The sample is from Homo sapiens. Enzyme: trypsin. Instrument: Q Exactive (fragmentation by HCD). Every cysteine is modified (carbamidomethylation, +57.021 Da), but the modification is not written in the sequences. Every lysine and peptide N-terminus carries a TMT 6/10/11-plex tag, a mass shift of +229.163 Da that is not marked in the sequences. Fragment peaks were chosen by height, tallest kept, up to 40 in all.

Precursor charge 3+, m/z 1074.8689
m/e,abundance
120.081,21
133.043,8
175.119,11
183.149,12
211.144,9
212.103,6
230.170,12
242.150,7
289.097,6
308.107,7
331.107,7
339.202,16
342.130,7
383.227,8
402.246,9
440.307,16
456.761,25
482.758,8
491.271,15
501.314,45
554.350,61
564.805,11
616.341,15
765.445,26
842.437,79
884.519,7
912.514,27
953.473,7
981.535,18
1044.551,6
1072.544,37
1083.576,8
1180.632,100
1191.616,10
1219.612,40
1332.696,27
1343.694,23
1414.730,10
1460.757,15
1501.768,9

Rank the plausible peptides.
PLNPNFCFLQCTSAYPLQPEDVNLR (prob. 99%)

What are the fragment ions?
  175.119 y1
  402.246 y3
  501.314 y4
  616.341 y5
  842.437 y7
  1083.576 y9
  1180.632 y10
  1343.694 y11
  1414.730 y12
  1501.768 y13
  440.307 b2
  554.350 b3
  765.445 b5
  912.514 b6
  1072.544 b7
  1219.612 b8
  1332.696 b9
  1460.757 b10
  953.473 y8-NH3
  884.519 a6
  1044.551 a7
  1191.616 a8
  183.149 internal PL-CO
  211.144 internal PL
  212.103 internal NP
  242.150 internal LQ
  289.097 internal QC
  308.107 internal FC
  339.202 internal PLQ
  342.130 internal PED
  120.081 imm(F)
  133.043 imm(C(cam))
  230.170 tag ion

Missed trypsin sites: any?
Zero missed sites.

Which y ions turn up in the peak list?
y1, y3, y4, y5, y7, y9, y10, y11, y12 and y13.

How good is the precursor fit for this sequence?
Error +0.2 ppm vs. calculated m/z 1074.8686.

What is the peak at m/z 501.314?
m/z 501.314: y4, the last 4 residues (VNLR), charge 1+.